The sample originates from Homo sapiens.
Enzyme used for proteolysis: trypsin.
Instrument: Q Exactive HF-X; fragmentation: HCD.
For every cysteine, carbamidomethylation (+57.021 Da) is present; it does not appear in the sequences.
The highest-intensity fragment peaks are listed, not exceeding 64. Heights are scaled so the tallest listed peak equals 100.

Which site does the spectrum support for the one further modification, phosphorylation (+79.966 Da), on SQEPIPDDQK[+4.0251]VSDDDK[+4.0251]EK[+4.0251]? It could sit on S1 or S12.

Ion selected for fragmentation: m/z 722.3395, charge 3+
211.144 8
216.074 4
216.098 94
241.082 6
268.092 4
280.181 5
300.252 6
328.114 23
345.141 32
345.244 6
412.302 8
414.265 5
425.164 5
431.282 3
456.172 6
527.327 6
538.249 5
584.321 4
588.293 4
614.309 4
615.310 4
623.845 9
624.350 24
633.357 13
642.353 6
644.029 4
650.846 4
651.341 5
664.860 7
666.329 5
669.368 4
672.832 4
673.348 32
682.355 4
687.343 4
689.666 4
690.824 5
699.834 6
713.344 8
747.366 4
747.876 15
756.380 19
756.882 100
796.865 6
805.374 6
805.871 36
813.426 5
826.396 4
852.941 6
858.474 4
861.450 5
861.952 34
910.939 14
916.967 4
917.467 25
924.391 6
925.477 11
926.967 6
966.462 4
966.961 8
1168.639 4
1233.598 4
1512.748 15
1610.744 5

It is S12, and not S1, that fits b2 at 216.098, b3 at 345.141 and y13^2+ at 805.871. The site is S12, and the peptide is written SQEPIPDDQK[+4.0251]VS[+79.9663]DDDK[+4.0251]EK[+4.0251].

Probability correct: 0.99
What each peak is: 280.181 -> y2; 412.302 -> y3; 527.327 -> y4; 642.353 -> y5; 924.391 -> y7; 699.834 -> y11^2+; 1610.744 -> y13; 805.871 -> y13^2+; 910.939 -> y15^2+; 216.098 -> b2; 345.141 -> b3; 624.350 -> y5-18; 826.396 -> y7-98; 925.477 -> y8-98; 650.846 -> y11-98^2+; 690.824 -> y11-18^2+; 1512.748 -> y13-98; 756.882 -> y13-98^2+; 796.865 -> y13-18^2+; 813.426 -> y14-98^2+; 861.952 -> y15-98^2+; 966.462 -> y16-18^2+; 328.114 -> b3-17; 425.164 -> b4-17; 538.249 -> b5-17; 713.344 -> b13-98^2+; 211.144 -> internal PI; 456.172 -> internal PDDQ; 588.293 -> internal PDDQK[+4.0251]; 966.961 -> y16-18^2+ iso1